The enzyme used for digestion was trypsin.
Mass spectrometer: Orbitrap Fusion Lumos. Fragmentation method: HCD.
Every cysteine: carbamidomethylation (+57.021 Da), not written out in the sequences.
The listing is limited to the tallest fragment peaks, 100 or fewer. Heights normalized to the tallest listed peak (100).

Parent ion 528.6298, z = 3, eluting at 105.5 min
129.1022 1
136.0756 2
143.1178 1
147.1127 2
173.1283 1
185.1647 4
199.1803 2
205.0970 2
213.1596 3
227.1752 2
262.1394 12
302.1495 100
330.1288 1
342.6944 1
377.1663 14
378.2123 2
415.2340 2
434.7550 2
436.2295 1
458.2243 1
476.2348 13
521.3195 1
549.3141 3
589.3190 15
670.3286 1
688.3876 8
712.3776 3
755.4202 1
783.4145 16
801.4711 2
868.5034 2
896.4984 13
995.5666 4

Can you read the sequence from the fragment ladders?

The precursor at m/z 528.6298 with charge 3+ has a neutral mass of 1582.868 Da.

With water plus a proton (19.018) as the starting point, the y ladder from the C-terminus reads:
y1 147.1127: +128.0949 = K
y2 262.1394: +115.0267 = a gap consistent with D
y3 377.1663: +115.0269 = a gap consistent with D
y4 476.2348: +99.0685 = V
y5 589.3190: +113.0842 = L/I
y6 688.3876: +99.0686 = V
y7 801.4711: +113.0835 = L/I
Remainder from the last y ion to MH+: 782.40 = a gap, not read here

b ladder as read from the N-terminus, with a proton (1.007) as the base:
b(n) 436.2295: +435.2222 = a gap, not read here
b(n) 549.3141: +113.0846 = L/I
b(n) 712.3776: +163.0635 = Y
b(n) 783.4145: +71.0369 = A
b(n) 896.4984: +113.0839 = L/I
b(n) 995.5666: +99.0682 = V

What the steps support is <435.2222>LYALVLV<115.0269><115.0267>K; they leave the rest open. L stands for leucine or isoleucine, which have the same mass.

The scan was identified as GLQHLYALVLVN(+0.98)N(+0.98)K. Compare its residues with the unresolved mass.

The gap of 435.2222 is GLQH, calculated 435.223.
The gap of 115.0269 is N(+0.98), calculated 115.027.
The gap of 115.0267 is N(+0.98), calculated 115.027.
Peptide mass: 1582.872 Da (calculated).

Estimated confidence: 0.99
Peak assignments: y1 at 147.1127, y2 at 262.1394, y3 at 377.1663, y4 at 476.2348, y5 at 589.3190, y6 at 688.3876, y7 at 801.4711, b4 at 436.2295, b5 at 549.3141, b6 at 712.3776, b7 at 783.4145, b8 at 896.4984, b9 at 995.5666, y1-H2O at 129.1022, y4-H2O at 458.2243, y13-NH3²⁺ at 755.4202, a2 at 143.1178, a5 at 521.3195, a8 at 868.5034, int. LV-CO at 185.1647, int. LV at 213.1596, int. VN(+0.98)N(+0.98) at 330.1288, imm(Y) at 136.0756